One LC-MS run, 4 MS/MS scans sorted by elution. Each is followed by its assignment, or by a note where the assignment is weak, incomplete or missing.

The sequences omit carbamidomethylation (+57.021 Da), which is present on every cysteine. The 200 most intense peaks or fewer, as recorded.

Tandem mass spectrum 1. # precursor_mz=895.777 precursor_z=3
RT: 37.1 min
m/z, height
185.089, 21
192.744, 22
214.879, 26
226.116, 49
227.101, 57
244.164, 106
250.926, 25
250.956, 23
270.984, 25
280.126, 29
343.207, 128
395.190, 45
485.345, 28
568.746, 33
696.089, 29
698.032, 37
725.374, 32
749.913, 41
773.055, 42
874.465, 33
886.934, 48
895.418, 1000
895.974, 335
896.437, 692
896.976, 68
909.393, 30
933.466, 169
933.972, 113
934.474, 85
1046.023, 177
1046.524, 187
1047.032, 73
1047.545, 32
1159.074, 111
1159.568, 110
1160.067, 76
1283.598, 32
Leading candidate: EAPAPEPQPGSQAQTSSLPPTRDPAR
Probability: 0.60
Close rivals: something else 0.40
Explained peaks: internal-PQ 226.12, internal-PE 227.10, b3-H2O 280.13, y3 343.21, internal-PAPE 395.19, y18 2+ 933.47, y18 2+ iso1 933.97, y18 2+ iso2 934.47, y20 2+ 1046.02, y20 2+ iso1 1046.52, y20 2+ iso2 1047.03, y22 2+ 1159.07, y22 2+ iso1 1159.57, y22 2+ iso2 1160.07

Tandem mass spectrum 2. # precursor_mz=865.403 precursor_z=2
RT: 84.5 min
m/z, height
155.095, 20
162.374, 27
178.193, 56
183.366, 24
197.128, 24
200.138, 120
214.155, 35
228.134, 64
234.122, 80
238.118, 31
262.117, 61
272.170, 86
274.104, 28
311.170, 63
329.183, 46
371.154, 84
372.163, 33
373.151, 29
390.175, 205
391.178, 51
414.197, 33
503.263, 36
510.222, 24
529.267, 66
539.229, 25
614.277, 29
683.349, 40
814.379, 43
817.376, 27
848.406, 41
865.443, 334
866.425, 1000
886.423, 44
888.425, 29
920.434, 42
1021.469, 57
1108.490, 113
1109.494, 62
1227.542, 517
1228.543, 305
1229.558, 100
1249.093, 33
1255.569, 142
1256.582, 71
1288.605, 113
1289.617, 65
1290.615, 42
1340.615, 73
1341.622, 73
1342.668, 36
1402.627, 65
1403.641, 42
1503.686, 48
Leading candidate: NFQLPEDLEDQEPR
Probability: 0.90
Close rivals: none found
Monoisotopic mass: 1728.7955 Da
Explained peaks: a2 234.12, b2 262.12, y2 272.17, b3-H2O 372.16, b3-NH3 373.15, b3 390.18, b3 iso1 391.18, b4 503.26, y4 529.27, y10 2+ 614.28, y7 886.42, y10 1227.54, y10 iso1 1228.54, y11 1340.62, y11 iso1 1341.62

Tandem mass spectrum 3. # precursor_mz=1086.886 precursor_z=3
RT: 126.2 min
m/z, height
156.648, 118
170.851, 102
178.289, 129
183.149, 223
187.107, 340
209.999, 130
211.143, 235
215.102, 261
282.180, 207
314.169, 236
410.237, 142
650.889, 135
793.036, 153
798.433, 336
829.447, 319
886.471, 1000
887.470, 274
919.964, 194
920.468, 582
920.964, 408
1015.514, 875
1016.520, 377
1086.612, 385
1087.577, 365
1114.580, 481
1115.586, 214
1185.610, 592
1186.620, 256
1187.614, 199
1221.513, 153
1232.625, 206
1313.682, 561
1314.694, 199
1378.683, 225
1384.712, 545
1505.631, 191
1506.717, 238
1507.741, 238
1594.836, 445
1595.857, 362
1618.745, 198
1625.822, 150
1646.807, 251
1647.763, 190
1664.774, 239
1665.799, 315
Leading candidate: DVVFNYLHATAFQGTPLAQAVEGPSENVRK
Probability: 0.90
Close rivals: none found
Monoisotopic mass: 3257.6469 Da
Explained peaks: internal-PL-CO 183.15, a2 187.11, internal-PL 211.14, b2 215.10, internal-PLA 282.18, b3 314.17, internal-PLAQ 410.24, y7 829.45, y8 886.47, y8 iso1 887.47, y9 1015.51, y9 iso1 1016.52, y10 1114.58, y10 iso1 1115.59, y11 1185.61, y11 iso1 1186.62, y11 iso2 1187.61, y12 1313.68, y12 iso1 1314.69, b12 1378.68, y13 1384.71, b13 1506.72, y15 1594.84, b15-H2O 1646.81, b15-NH3 1647.76

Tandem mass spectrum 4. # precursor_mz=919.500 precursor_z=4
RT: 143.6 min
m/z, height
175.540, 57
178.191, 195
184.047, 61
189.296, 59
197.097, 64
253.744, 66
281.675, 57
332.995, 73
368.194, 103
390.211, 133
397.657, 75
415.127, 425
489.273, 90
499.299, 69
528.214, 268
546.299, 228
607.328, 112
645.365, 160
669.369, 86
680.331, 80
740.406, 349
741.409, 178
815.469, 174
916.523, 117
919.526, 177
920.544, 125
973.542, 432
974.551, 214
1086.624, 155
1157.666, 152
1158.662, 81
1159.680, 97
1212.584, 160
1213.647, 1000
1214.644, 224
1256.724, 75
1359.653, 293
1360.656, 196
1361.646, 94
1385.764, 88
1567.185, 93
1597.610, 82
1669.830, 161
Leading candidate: HLGTFLAPSCQFPVLPQAALAAGAVALGTGLVGVGASR
Probability: 0.90
Close rivals: none found
Monoisotopic mass: 3673.9767 Da
Explained peaks: internal-PQAA 368.19, y4 390.21, y5 489.27, y6 546.30, y7 645.37, b6 669.37, b12 2+ 680.33, b7 740.41, b7 iso1 741.41, y9 815.47, y10 916.52, y11 973.54, y11 iso1 974.55, y12 1086.62, y13 1157.67, y13 iso1 1158.66, b11 1212.58, y14 1256.72, b12 1359.65, b12 iso1 1360.66

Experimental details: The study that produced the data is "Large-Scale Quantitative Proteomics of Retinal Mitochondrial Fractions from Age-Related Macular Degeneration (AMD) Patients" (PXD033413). Organism: Homo sapiens. Experimental condition: material: retinal pigment epithelium, organelle-enriched fraction; clinical group: early AMD (Minnesota Grading System stage 2). Proteins were proteolysed with trypsin. Instrument: Orbitrap Fusion Lumos.